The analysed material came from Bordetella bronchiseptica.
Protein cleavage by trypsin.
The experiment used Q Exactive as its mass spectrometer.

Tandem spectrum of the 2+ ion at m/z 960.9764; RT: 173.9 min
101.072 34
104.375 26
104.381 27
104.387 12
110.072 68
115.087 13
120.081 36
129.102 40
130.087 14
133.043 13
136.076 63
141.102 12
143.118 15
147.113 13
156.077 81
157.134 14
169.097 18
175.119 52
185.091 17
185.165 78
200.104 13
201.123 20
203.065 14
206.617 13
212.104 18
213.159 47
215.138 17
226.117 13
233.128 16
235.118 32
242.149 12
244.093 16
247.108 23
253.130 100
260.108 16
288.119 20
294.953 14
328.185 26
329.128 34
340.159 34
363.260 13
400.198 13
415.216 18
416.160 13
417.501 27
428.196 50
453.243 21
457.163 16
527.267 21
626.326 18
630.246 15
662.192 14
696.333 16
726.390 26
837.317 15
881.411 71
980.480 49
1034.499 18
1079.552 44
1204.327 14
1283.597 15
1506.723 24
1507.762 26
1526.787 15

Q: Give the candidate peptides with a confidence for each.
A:
  LVDSPAC(+57.02)VVVGQNELSPH	99%

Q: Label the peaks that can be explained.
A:
  156.077 y1
  253.130 y2
  340.159 y3
  453.243 y4
  696.333 y6
  881.411 y8
  980.480 y9
  1079.552 y10
  1506.723 y14
  213.159 b2
  328.185 b3
  415.216 b4
  235.118 y2-H2O
  185.165 a2
  329.128 internal PAC(+57.02)
  416.160 internal SPAC(+57.02)
  428.196 internal PAC(+57.02)V
  527.267 internal PAC(+57.02)VV
  101.072 immonium Q
  110.072 immonium H
  133.043 immonium C(cam)

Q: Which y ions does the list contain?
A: y1, y2, y3, y4, y6, y8, y9, y10 and y14.